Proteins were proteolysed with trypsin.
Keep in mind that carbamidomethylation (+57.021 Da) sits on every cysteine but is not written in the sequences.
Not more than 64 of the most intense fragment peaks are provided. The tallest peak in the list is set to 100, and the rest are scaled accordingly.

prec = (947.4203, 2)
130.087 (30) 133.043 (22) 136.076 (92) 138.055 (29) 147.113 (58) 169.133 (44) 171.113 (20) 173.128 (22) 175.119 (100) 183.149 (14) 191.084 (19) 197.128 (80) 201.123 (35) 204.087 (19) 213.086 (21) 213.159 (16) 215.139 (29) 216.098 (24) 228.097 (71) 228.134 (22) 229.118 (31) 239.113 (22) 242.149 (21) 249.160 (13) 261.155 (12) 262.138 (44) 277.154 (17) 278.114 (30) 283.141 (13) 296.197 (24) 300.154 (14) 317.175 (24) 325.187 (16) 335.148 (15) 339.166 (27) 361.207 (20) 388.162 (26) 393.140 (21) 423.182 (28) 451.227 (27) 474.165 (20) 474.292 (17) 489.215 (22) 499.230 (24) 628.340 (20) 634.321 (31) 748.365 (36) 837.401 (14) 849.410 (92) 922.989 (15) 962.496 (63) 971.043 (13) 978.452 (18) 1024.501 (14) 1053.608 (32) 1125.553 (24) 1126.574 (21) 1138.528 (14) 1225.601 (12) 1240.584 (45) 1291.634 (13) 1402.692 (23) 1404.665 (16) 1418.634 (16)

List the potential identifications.
ASSMNYDYLTNCLVDK [high]

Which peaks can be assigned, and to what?
y1 147.113, y2 262.138, y3 361.207, y4 474.292, y5 634.321, y6 748.365, y7 849.410, y8 962.496, y9 1125.553, y10 1240.584, y1-NH3 130.087, b3-H2O 228.097, b5-NH3 474.165, int NCL 388.162, int NYD 393.140, immonium C(cam) 133.043, immonium Y 136.076

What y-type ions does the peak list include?
y1, y2, y3, y4, y5, y6, y7, y8, y9 and y10.

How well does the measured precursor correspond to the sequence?
The theoretical m/z is 947.4215, which gives an error of -1.3 ppm.

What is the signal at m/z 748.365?
The ion at m/z 748.365 is y6, corresponding to the last 6 residues (NCLVDK), charge 1+.

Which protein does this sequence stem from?
Uncharacterized protein (A0A5K4F0T8), residues 153 to 168; the same sequence is also encoded elsewhere (other genes: 1).